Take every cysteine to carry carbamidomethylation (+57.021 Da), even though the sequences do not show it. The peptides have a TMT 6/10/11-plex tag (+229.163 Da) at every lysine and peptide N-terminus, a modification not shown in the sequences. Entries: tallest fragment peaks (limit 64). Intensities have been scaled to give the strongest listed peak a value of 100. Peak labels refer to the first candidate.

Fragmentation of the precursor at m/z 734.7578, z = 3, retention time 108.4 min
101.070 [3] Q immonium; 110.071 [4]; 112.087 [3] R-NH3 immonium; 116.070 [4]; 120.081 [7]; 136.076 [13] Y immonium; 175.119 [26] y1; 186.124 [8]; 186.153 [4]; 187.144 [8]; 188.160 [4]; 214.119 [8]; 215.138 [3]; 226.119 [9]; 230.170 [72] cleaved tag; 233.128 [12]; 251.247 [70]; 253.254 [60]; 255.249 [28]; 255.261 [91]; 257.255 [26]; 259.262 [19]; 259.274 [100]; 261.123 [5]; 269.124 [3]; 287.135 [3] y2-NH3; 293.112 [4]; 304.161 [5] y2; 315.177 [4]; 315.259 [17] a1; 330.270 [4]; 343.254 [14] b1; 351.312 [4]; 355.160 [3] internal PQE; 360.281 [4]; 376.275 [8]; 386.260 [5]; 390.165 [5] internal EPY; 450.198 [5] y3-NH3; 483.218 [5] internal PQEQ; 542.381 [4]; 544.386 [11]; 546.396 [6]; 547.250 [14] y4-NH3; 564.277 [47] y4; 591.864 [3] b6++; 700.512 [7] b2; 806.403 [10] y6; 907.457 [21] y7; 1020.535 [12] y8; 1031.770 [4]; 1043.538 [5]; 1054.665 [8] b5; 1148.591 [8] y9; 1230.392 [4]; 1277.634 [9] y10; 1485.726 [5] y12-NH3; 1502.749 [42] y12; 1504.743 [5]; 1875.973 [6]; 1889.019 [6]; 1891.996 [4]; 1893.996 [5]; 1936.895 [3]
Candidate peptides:
1) IKPQEQLTLEPYER	0.99
Elemental formula: C94[13C]8H166N22[15N]2O29
Theoretical neutral mass: 2201.2462 Da
Precursor error: +2.5 ppm
From protein: rRNA 2'-O-methyltransferase fibrillarin (MGAL_10B073723, A0A8B6ENU1)
Position in protein: 286-299
Organism: Mytilus galloprovincialis
Precursor neutral mass: 2201.252 Da

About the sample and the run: The biological material was derived from Mytilus galloprovincialis. Proteins were proteolysed with trypsin. The instrument was LTQ Orbitrap Elite.